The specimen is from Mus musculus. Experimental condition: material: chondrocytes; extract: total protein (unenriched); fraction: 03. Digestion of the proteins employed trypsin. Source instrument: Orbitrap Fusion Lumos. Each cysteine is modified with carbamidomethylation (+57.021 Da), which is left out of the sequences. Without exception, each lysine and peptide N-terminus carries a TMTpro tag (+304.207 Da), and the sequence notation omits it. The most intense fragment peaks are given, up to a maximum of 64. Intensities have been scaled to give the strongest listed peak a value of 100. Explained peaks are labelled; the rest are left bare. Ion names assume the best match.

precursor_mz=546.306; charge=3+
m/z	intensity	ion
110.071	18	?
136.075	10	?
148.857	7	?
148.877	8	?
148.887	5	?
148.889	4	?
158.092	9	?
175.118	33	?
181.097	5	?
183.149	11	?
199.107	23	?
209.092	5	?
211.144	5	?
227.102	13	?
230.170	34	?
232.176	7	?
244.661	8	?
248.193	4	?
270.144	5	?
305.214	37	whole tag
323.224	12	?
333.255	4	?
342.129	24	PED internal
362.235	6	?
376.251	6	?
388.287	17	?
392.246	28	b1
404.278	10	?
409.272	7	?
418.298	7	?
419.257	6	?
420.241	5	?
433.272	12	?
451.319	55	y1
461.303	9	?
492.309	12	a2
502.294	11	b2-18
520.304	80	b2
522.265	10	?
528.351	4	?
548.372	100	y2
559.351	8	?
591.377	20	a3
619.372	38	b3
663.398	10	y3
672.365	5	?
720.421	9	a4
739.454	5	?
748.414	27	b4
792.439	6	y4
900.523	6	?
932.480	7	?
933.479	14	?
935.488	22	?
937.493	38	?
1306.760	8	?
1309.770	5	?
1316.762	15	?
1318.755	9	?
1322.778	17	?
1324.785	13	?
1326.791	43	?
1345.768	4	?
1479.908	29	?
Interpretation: SQVEPEDPK
Probability correct: 99%
Close rivals: n/a
Chemical formula: C59[13C]14H119N13[15N]4O24
Cleavages seen: 8 of 8
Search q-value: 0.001
Protein's organism: Mus musculus
Measured neutral mass: 1635.896 Da